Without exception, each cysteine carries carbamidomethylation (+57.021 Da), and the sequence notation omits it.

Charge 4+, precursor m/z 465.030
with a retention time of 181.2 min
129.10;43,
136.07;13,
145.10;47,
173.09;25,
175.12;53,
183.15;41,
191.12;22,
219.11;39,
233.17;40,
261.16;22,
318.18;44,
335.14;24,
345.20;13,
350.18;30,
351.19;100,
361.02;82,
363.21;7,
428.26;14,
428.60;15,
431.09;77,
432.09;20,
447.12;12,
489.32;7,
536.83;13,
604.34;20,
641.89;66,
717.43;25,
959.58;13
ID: TAAFALPILNKIDVSKR
Est. probability: 99%
Alternatives: n/a
Modifications: none
Monoisotopic mass: 1856.0884 Da
Intensity explained: 32%
Bond coverage: 8 of 16
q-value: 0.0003
Source protein: ATP-dependent RNA helicase DeaD (deaD, Q88LR1)
Position in protein: 57-73
Taxon: Pseudomonas putida
Neutral mass: 1856.091 Da
Order not shown by the fragments: T1-A2, A3-L6, P7-I8, N10-K11, V14-K16
What each peak is:
a2 145.10
b2 173.09
y1 175.12
y11+++ 428.26
y11+++ 13C 428.60
y4 489.32
y9++ 536.83
y5 604.34
y11++ 641.89
y6 717.43
y8 959.58

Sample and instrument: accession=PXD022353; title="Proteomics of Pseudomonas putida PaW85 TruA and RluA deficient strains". Sample species: Pseudomonas putida KT2440. The sample: strain: PaW85 (KT2440 isogenic); material: whole cells; genotype: wild type; medium: M9 glucose + casamino acids; time: mid-log phase. For digestion, trypsin was used. The peptides were measured on LTQ Orbitrap XL.